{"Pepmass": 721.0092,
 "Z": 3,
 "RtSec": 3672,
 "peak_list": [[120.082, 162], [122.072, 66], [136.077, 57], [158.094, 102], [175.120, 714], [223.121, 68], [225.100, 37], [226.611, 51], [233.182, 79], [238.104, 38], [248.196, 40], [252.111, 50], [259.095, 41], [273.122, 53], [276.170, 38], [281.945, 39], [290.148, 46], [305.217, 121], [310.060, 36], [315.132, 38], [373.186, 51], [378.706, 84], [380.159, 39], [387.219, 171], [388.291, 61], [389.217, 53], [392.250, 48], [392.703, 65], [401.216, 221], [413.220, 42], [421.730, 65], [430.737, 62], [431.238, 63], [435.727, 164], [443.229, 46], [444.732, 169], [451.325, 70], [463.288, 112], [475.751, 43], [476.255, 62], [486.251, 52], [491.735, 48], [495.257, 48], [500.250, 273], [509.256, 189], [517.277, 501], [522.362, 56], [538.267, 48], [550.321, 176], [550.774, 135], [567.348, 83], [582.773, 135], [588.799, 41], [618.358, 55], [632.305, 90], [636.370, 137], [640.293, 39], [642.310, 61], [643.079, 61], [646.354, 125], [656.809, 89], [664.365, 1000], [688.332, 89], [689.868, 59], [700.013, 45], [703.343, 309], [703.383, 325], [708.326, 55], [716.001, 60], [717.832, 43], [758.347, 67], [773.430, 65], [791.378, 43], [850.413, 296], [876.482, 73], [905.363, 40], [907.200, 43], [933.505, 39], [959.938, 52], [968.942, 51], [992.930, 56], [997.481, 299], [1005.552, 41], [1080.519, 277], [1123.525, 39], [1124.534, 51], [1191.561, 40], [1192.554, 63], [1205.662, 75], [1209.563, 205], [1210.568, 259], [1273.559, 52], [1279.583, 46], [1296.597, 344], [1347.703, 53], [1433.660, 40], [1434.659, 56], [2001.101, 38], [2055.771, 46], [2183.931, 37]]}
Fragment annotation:
| m/z | ion |
|---|---|
| 175.120 | y1 |
| 290.148 | y2 |
| 389.217 | y3 |
| 517.277 | y4 |
| 632.305 | y5 |
| 703.343 | y6 |
| 850.413 | y7 |
| 997.481 | y8 |
| 1273.559 | y10 |
| 392.250 | b1 |
| 463.288 | b2 |
| 550.321 | b3 |
| 664.365 | b4 |
| 401.216 | b5^2+ |
| 444.732 | b6^2+ |
| 509.256 | b7^2+ |
| 582.773 | b8^2+ |
| 158.094 | y1-NH3 |
| 273.122 | y2-NH3 |
| 500.250 | y4-NH3 |
| 1080.519 | y9-CH4SO |
| 1209.563 | y10-CH4SO |
| 1296.597 | y11-CH4SO |
| 1433.660 | y12-CH4SO |
| 646.354 | b4-H2O |
| 392.703 | b5-NH3^2+ |
| 435.727 | b6-H2O^2+ |
| 636.370 | a4 |
| 225.100 | HS internal |
| 252.111 | NH internal |
| 315.132 | ADQ internal |
| 120.082 | immonium F |
| 305.217 | cleaved tag |
| 1210.568 | y10-CH4SO iso1 |
| 1434.659 | y12-CH4SO iso1 |
Suggested sequence: [+304.2071]-SASNHSEM[+15.9949]FFADQVDR
Certainty: very strong
Other contenders: -
Mods: a TMTpro tag on the N-terminus and oxidation on M8 | Elemental formula: C85[13C]7H138N24[15N]2O32S | Monoisotopic mass: 2159.9867 Da | Error: +8.8 ppm | Explained intensity: 64% | Bond coverage: 15 of 15 | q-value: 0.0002 | Taxon: Mus musculus | Measured neutral mass: 2160.006 Da

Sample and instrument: Sample origin: Mus musculus. For digestion, trypsin was used. Spectra were recorded on Orbitrap Exploris 480 using HCD fragmentation.